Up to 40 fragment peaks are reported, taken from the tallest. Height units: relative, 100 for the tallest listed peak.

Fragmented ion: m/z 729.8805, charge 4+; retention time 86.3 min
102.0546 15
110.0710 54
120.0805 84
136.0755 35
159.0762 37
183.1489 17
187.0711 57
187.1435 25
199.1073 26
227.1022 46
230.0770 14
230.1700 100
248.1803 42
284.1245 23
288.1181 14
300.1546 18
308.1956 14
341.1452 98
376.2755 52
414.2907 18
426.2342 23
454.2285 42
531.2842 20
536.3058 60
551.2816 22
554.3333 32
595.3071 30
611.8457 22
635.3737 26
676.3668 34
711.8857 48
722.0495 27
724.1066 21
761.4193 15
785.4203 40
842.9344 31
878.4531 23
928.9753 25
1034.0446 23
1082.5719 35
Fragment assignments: 102.0546: Imm-E | 120.0805: Imm-F | 159.0762: a2 | 187.0711: b2 | 199.1073: int(PE-CO) | 227.1022: int(PE) | 230.1700: intact tag | 288.1181: int(TAD) | 300.1546: b3 | 308.1956: int(LPP) | 341.1452: int(PEN) | 376.2755: y1 | 454.2285: int(IPEN) | 536.3058: y2 | 551.2816: int(PENLP) | 554.3333: y5^2 | 595.3071: int(PPLTAD) | 611.8457: y6^2 | 635.3737: y3 | 676.3668: y7^2 | 711.8857: y8^2 | 722.0495: y15^3 | 785.4203: y9^2 | 842.9344: y10^2 | 878.4531: y11^2 | 928.9753: y12^2 | 1034.0446: y14^2 | 1082.5719: y15^2
Peptide: DAIPENLPPLTADFAEDK[TMT6plex]DVC[Carbamidomethyl]K[TMT6plex]
ID confidence: near certain
Other possibilities: n/a
Modified residues: a TMT 6/10/11-plex tag on K18, carbamidomethylation on C21 and a TMT 6/10/11-plex tag on K22
Monoisotopic mass: 2915.4992 Da
Mass error: -2.2 ppm
Share of listed intensity explained: 78%
Neutral mass: 2915.493 Da
Order taken from the database: D1-A2, P4-L7, P9-L10, K18-D19

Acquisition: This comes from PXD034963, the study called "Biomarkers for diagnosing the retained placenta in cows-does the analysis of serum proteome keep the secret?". The biological source of the sample is Bos taurus. The study asked whether the serum proteome of dairy cows reveals biomarkers of retained placenta. Serum collected 12-24 h after calving from 9 cows with retained placenta and 6 with physiologic puerperium was compared by TMT-labelled LC-MS/MS, with each run holding five samples plus a pooled internal standard. Proteins were digested with trypsin. Analysis was carried out on Q Exactive.